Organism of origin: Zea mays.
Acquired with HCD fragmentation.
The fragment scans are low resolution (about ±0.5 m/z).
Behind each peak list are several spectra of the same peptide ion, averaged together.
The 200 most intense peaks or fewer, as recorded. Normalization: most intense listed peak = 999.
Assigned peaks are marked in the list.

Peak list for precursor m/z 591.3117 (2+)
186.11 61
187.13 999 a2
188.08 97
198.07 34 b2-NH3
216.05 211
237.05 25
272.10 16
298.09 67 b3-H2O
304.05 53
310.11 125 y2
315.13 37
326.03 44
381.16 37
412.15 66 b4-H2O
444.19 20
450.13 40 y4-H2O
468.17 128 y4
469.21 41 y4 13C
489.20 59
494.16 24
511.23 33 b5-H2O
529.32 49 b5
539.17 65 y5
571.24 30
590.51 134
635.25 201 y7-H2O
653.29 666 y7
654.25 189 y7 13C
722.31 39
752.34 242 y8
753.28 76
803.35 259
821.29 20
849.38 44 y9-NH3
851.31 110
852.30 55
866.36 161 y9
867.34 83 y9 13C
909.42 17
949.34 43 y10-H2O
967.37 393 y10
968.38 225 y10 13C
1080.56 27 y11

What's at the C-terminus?
K (lysine).

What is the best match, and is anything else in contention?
{"TLTNVGGAGTYK": "99%"}

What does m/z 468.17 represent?
For m/z 468.17, the assignment is y4: the last 4 residues (GTYK), charge 1+.

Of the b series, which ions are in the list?
b5.

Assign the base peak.
The annotation at m/z 187.13 is a2, which stands for the first 2 residues (TL), charge 1+, minus CO.

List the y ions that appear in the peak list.
y2, y4, y5, y7, y8, y9, y10 and y11.